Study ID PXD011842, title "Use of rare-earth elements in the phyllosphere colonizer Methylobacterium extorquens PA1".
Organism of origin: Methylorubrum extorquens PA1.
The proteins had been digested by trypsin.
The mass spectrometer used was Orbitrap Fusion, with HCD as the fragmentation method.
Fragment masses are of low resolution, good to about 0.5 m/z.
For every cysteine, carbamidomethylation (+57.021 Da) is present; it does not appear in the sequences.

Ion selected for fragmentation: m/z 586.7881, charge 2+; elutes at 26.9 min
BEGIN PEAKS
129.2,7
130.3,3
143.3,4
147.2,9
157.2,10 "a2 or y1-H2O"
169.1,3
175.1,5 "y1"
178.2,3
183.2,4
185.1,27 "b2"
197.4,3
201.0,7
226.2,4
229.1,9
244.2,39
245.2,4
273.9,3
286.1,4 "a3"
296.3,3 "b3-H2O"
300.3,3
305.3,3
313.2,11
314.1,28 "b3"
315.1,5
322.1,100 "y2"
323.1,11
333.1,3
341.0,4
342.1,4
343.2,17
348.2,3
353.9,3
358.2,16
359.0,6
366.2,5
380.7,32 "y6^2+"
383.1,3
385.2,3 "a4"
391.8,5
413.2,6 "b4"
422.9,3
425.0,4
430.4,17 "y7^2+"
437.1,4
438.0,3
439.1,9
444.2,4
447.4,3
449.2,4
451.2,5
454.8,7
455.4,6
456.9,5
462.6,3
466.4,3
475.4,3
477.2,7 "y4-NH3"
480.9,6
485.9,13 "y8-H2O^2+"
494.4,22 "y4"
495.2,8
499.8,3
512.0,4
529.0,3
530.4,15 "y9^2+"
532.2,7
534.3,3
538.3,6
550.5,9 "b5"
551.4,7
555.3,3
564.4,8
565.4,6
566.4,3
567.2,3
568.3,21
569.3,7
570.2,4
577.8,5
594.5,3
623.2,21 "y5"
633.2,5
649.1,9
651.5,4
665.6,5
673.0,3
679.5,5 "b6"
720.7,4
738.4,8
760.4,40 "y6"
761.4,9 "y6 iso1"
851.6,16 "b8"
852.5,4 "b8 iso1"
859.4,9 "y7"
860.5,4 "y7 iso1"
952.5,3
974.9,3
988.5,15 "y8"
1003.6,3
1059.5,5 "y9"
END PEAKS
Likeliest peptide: IAEVHEGDFR (confident)
Modified residues: none | Molecular formula: C51H77N15O17 | Cleavages seen: 8 of 9 | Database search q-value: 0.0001 | From protein: Sulfite reductase [NADPH] hemoprotein beta-component (cysI, A9W4X6) | Organism: Methylorubrum extorquens | Precursor neutral mass: 1171.562 Da